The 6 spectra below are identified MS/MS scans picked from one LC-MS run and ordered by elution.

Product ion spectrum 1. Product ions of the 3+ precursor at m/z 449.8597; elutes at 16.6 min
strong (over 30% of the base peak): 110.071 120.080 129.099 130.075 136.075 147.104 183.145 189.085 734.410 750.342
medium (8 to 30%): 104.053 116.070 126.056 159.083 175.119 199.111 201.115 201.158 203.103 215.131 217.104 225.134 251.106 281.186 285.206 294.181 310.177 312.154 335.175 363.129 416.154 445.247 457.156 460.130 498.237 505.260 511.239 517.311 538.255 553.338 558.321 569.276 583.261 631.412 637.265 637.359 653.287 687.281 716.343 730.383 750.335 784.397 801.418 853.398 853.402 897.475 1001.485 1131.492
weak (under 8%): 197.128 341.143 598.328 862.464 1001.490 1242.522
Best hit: SEDYHFAYGMK, probability 90%
Fragment assignments:
- immonium M, 104.053
- immonium H, 110.071
- immonium F, 120.080
- immonium Y, 136.075
- a2, 189.085
- y3, 335.175
- int(DYH), 416.154
- y4, 498.237
- y5, 569.276
- y6, 716.343
- y7, 853.402
- y9, 1131.492
- y10-H2O, 1242.522

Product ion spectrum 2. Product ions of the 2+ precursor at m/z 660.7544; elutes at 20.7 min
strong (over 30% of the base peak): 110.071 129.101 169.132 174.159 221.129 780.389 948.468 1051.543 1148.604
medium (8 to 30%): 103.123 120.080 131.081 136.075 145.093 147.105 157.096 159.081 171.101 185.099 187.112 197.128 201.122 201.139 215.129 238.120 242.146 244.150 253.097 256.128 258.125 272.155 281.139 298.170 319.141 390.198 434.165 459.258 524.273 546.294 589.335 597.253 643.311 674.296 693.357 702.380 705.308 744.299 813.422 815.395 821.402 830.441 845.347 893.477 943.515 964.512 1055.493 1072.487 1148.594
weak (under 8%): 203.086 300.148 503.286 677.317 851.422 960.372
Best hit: GTSDDTFYDHY, probability 85%
Fragment assignments:
- immonium H, 110.071
- immonium F, 120.080
- a2, 131.081
- immonium Y, 136.075
- y2, 319.141
- y3, 434.165
- y5, 744.299
- y6, 845.347
- y7, 960.372

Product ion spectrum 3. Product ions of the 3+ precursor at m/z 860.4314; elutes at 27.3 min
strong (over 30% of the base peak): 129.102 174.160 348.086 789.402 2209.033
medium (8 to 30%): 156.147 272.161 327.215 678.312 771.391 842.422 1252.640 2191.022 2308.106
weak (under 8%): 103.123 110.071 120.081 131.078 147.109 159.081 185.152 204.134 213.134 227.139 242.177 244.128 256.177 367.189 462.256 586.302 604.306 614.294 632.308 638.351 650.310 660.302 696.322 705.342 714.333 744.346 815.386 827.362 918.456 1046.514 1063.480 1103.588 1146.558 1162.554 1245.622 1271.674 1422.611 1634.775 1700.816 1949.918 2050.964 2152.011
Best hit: SAIVGTTSEVHDHVVENVNELSDK, probability 90%
Fragment assignments:
- immonium H, 110.071
- y1-H2O, 129.102
- y2-H2O, 244.128
- b3, 272.161
- y4, 462.256
- y6, 705.342
- y8, 918.456
- y10, 1146.558
- y11, 1245.622
- y14, 1634.775
- y17, 1949.918
- y18, 2050.964
- y19, 2152.011
- y20-H2O, 2191.022
- y20, 2209.033
- y21, 2308.106

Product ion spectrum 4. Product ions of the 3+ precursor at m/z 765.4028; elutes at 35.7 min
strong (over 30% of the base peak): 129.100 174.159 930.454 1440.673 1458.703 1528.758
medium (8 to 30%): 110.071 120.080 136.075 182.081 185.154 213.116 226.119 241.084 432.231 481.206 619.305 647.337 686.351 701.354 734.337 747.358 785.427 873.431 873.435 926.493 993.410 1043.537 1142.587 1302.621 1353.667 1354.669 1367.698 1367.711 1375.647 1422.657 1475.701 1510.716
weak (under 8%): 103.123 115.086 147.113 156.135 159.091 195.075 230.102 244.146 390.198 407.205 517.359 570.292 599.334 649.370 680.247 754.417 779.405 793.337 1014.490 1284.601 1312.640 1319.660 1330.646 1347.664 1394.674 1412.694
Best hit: LVSDLAAQQPQVLGPEGTVNEK at M+1, probability 85%
Fragment assignments:
- y1, 147.113
- y3, 390.198
- b6, 599.334
- y6, 647.337
- y8, 873.431
- b9, 926.493
- y9, 930.454
- y10, 1043.537
- y11, 1142.587
- y13, 1367.711

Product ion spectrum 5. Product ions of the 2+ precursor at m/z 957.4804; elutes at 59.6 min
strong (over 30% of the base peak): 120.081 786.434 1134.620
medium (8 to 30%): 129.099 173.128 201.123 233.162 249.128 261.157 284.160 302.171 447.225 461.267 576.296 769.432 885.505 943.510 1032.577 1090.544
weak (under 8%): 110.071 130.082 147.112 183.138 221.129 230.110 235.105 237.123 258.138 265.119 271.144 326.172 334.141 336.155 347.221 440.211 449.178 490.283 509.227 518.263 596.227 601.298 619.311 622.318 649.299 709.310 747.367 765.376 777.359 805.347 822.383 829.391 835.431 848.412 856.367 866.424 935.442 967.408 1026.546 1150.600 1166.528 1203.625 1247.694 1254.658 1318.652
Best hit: IFADFDIM[Oxidation]PENLTIEK at M+2, probability 99%
Fragment assignments:
- immonium F, 120.081
- y1, 147.112
- a2, 233.162
- b2, 261.157
- int(FAD), 334.141
- b4, 447.225
- y4, 490.283
- b6, 709.310
- y8, 943.510
- y9-CH4SO, 1026.546
- y9, 1090.544
- y10, 1203.625
- y11-CH4SO, 1254.658
- y11, 1318.652

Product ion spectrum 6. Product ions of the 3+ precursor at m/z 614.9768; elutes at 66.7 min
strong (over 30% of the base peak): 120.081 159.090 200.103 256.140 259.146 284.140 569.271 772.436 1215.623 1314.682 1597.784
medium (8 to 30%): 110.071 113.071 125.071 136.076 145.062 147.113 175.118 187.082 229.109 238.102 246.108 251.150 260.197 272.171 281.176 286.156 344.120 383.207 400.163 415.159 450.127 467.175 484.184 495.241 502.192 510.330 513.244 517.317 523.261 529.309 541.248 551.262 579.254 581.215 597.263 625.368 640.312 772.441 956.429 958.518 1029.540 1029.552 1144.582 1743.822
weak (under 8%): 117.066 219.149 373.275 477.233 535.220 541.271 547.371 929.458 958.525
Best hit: SGTPWVADAWFDHILK, probability 99%
Fragment assignments:
- immonium H, 110.071
- a2, 117.066
- immonium F, 120.081
- b2, 145.062
- y1, 147.113
- immonium W, 159.090
- b3, 246.108
- int(HI), 251.150
- y2, 260.197
- int(PW), 284.140
- int(WV), 286.156
- y3, 373.275
- int(PWV), 383.207
- int(FDH), 400.163
- int(FDHI), 513.244
- int(PWVAD), 569.271
- y5, 625.368
- int(PWVADA), 640.312
- y6, 772.436
- y7, 958.518
- y8, 1029.552
- y9, 1144.582
- y10, 1215.623
- y11, 1314.682

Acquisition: The peptides come from proteins digested with trypsin.